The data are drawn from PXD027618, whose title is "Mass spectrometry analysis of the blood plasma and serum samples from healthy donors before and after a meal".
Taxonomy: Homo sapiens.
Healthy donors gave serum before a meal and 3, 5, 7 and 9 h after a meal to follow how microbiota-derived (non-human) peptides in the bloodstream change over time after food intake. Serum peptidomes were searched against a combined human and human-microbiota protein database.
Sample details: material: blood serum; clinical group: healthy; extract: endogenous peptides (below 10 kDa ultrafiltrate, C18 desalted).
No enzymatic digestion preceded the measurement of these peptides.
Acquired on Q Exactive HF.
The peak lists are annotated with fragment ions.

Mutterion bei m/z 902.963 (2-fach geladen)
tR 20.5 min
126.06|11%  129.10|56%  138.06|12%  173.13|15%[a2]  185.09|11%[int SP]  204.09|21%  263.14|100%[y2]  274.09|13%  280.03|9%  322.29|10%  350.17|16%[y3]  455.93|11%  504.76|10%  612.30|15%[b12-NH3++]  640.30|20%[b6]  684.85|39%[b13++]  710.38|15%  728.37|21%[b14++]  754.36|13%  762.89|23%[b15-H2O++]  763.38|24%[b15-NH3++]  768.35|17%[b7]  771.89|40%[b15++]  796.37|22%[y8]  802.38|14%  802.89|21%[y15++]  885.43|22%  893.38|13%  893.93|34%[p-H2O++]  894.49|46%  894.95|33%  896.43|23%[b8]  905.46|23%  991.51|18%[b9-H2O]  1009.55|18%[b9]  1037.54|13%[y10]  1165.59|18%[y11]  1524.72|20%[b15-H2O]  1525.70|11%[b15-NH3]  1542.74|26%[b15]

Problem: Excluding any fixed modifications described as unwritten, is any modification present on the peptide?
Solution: No, nothing to report.

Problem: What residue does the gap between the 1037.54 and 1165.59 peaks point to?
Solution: Peak-to-peak difference 128.05; matches glutamine (Q), residue mass 128.06.

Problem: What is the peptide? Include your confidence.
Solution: SLTSNHQKISSGKSSPF (confident, 99%)

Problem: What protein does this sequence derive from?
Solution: Caveolae-associated protein 2 (CAVIN2, O95810), residues 274 to 290.